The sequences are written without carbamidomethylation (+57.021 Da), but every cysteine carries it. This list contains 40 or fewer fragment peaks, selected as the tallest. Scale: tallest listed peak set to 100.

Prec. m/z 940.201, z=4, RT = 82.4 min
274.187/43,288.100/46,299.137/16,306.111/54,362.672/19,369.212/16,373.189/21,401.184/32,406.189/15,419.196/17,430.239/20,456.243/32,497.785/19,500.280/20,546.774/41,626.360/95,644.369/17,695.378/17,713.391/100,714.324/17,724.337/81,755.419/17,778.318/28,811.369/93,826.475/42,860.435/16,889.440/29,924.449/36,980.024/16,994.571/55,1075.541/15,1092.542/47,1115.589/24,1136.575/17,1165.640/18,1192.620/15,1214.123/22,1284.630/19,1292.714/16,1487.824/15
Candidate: AM(ox)SLQCAPTEKPLSDTIKS(ph)PVVSEPAISPVSS(ph)VR
Match probability: 45%
Close rivals: AM(ox)SLQCAPTEKPLSDTIKS(ph)PVVSEPAISPVS(ph)SVR - 15%; AM(ox)SLQCAPTEKPLS(ph)DTIKSPVVSEPAISPVSS(ph)VR - 10%; AM(ox)SLQCAPTEKPLSDT(ph)IKSPVVSEPAISPVSS(ph)VR - 5%
Neutral mass: 3756.775 Da
Marked peaks (first sequence): y7-H3PO4 = 713.391, y6-H3PO4 = 626.360, y7 = 811.369, y6 = 724.337, y10-H3PO4 = 994.571, b3 = 306.111, y10 = 1092.542, b3-H2O = 288.100, y2 = 274.187, y8-H3PO4 = 826.475, y10++ = 546.774, y8 = 924.449, b4-H2O = 401.184, int(PTEK) = 456.243, b7 = 778.318, y23-H3PO4++ = 1214.123, y4-H3PO4 = 430.239, b24-H3PO4++ = 1284.630, y10-H3PO4++ = 497.785, y6++ = 362.672, b4 = 419.196, b7-CH4SO = 714.324, int(PAIS) = 369.212, y7++ = 406.189

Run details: Species listed for the study: Homo sapiens and Doryteuthis pealeii. Proteolysis: trypsin. Spectra were acquired by HCD fragmentation; the instrument was Orbitrap Exploris 480.